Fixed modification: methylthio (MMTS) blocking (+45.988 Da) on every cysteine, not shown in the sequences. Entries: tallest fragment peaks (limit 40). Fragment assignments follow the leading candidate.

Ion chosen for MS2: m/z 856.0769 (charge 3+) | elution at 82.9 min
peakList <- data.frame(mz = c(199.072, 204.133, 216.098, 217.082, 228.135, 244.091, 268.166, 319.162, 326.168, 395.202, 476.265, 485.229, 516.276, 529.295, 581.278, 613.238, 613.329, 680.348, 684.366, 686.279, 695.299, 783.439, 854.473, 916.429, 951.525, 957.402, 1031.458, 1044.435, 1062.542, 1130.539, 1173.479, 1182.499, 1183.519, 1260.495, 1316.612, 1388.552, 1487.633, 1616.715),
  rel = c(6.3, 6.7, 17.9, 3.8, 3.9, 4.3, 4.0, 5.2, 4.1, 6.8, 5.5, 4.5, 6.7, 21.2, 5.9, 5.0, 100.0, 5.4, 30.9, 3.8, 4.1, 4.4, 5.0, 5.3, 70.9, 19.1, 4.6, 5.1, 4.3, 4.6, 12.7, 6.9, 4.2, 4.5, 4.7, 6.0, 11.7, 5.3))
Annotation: y6 at 613.329, y10 at 951.525, y7 at 684.366, b8 at 957.402, a2 at 216.098, b10 at 1173.479, b13 at 1487.633, y2 at 204.133, y5 at 516.276, ES-H2O internal at 199.072, b12 at 1388.552, y10++ at 476.265, b9 at 1044.435, y9 at 854.473, b11 at 1260.495, y8 at 783.439, b2 at 244.091, PAV internal at 268.166, NL internal at 228.135, ES internal at 217.082, b12-NH3++ at 686.279
Potential peptides: {"NESFHDNLSESQVQPAVAPPNTGK": "99%"}
Modified residues: none
Monoisotopic mass: 2565.2096 Da
Intensity explained: 77%
Bond coverage: 14 of 23
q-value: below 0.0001
Source protein: Low-affinity glucose transporter HXT1 (HXT1, P32465)
Location: 36-59
Species: Saccharomyces cerevisiae

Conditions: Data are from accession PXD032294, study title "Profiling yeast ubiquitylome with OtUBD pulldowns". The sample was taken from Saccharomyces cerevisiae. Conditions of this sample: material: whole cell lysate, affinity pulldown eluate; medium: YPD; time: mid-exponential phase. The proteins had been digested by trypsin. The mass spectrometer used for acquisition was Q Exactive.